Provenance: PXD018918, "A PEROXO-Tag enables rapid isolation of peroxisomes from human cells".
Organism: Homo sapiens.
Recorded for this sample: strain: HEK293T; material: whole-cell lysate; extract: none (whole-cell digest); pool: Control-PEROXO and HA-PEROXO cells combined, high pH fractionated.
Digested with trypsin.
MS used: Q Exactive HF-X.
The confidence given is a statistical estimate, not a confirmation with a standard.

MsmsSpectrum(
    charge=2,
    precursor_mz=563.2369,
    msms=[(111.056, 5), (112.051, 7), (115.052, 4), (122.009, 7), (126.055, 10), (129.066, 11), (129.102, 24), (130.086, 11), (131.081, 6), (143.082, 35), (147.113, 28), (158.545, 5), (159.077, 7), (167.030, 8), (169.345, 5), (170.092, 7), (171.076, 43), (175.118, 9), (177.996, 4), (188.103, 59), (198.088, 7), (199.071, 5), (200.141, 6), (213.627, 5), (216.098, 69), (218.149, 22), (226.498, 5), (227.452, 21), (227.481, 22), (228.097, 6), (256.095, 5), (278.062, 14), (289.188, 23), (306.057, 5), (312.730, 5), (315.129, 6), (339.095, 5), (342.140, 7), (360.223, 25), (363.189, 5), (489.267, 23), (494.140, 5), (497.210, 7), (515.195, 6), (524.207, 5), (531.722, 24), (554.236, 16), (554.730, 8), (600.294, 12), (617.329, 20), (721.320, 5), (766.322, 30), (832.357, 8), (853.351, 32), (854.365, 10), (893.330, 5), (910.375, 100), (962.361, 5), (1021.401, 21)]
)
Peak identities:
- 147.113: y1+ +K
- 218.149: y2+ +A
- 289.188: y3+ +A
- 360.223: y4+ +A
- 489.267: y5+ +E
- 617.329: y6+ +Q
- 766.322: y7+ +C[Methylthio]
- 853.351: y8+ +S
- 910.375: y9+ +G
- 216.098: b2+ +NT
- 129.102: y1-H2O+
- 130.086: y1-NH3+
- 200.141: y2-H2O+
- 600.294: y6-NH3+
- 497.210: y10-H2O++
- 198.088: b2-H2O+
- 199.071: b2-NH3+
- 256.095: b3-NH3+
- 342.140: b4-H2O+
- 188.103: a2+
- 554.236: prec-H2O++
- 554.730: prec-NH3++
- 131.081: internal TG-CO
- 143.082: internal AA
- 159.077: internal TG
- 278.062: internal C[Methylthio]Q
- 494.140: internal SC[Methylthio]QE
Interpretation: NTGSC[Methylthio]QEAAAK, 0.99
Modified residues: methylthio (MMTS) blocking on C5; Molecular formula: C42H72N14O18S2; Backbone bonds with an ion: 9 of 10; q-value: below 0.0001; Source protein: Serine palmitoyltransferase 2 (SPTLC2, O15270); Residues: 184-194; Protein's organism: Homo sapiens; Neutral mass: 1124.459 Da; Order taken from the database: N1-T2